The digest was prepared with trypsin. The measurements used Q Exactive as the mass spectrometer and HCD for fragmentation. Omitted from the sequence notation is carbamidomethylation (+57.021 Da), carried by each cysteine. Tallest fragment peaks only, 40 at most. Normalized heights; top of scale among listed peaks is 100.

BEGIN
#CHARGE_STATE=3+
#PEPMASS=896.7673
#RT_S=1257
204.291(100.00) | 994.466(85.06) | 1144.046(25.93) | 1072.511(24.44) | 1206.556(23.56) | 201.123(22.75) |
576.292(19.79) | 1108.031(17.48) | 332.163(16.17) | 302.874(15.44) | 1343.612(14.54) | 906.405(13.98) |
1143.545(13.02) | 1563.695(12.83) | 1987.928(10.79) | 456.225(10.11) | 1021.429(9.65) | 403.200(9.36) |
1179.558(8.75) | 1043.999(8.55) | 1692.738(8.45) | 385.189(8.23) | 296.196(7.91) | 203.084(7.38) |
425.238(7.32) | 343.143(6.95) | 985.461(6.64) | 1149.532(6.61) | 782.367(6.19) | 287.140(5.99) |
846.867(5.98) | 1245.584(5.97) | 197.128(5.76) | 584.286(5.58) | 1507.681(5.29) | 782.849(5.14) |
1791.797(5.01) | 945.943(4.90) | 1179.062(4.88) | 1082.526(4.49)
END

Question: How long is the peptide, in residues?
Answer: Residue count: 25.

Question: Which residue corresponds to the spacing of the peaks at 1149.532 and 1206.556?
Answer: The observed gap, 57.024, agrees with the residue mass of glycine (G), 57.021.

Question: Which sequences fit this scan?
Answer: SIMAAAGVPVVEGYHGKDQSDQCLR
Confidence: confident

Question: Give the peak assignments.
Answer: 576.292 y4, 906.405 y7, 1021.429 y8, 1149.532 y9, 1206.556 y10, 1343.612 y11, 1563.695 y13, 1692.738 y14, 846.867 y14++, 1791.797 y15, 945.943 y16++, 1987.928 y17, 994.466 y17++, 1043.999 y18++, 1072.511 y19++, 1108.031 y20++, 1143.545 y21++, 1179.062 y22++, 201.123 b2, 332.163 b3, 403.200 b4, 985.461 y17-H2O++, 385.189 b4-H2O, 456.225 b5-H2O, 584.286 b7-H2O, 197.128 int VP, 203.084 int MA, 296.196 int VPV, 425.238 int PVVE, 1144.046 y21++ isotope, 1179.558 y22++ isotope